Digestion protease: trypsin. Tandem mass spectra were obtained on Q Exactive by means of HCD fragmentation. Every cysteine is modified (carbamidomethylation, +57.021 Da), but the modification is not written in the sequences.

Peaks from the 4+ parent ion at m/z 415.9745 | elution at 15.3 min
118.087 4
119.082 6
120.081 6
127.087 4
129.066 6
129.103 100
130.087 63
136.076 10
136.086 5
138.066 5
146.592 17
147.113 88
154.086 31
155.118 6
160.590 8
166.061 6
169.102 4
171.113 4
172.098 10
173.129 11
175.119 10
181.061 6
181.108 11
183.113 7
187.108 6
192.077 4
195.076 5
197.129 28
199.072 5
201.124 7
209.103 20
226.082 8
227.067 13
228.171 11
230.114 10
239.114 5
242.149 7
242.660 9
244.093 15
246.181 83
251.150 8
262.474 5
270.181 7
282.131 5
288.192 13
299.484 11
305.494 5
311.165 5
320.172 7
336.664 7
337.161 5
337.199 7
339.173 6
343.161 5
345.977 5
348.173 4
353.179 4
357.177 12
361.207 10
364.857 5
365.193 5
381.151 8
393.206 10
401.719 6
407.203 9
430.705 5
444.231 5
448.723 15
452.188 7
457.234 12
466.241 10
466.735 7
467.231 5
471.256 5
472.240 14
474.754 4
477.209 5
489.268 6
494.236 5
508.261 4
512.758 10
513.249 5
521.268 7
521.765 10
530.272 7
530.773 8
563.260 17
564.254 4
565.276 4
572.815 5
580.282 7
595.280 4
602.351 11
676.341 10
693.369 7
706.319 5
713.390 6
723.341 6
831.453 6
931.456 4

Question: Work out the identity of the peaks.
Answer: y1 147.113 | y2 246.181 | y3 361.207 | y3^2 181.108 | y4 489.268 | y5 602.351 | y7 831.453 | b3 337.199 | b3^2 169.102 | b5 580.282 | b6 693.369 | b8^2 466.241 | b8^3 311.165 | b9^2 530.272 | y1-18 129.103 | y1-17 130.087 | y2-18 228.171 | y4-18 471.256 | y4-17 472.240 | y6-17 713.390 | b2-17 183.113 | b3-17 320.172 | b3-17^2 160.590 | b5-17 563.260 | b5-17^2 282.131 | b6-17 676.341 | b7-17^2 407.203 | b8-18^2 457.234 | b9-18^2 521.268 | internal AH 209.103 | internal TQ 230.114 | internal HT 239.114 | internal QL 242.149 | internal QD 244.093 | internal IH 251.150 | internal AHQ 337.161 | internal QDV 343.161 | internal QDI 357.177 | internal HQD 381.151 | internal AHQD 452.188 | internal HQDI 494.236 | b9^2 13C 530.773

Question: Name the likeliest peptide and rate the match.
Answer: KAHQDIHTQLQDVK - 99%

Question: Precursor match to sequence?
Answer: The mass error is -0.2 ppm, as the calculated m/z is 415.9746.

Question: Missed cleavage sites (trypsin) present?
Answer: 1 missed: after K1.

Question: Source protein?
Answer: Golgi integral membrane protein 4 (GOLIM4, O00461), residues 187 to 200.

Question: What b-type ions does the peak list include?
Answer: b3, b5, b6, b8 and b9.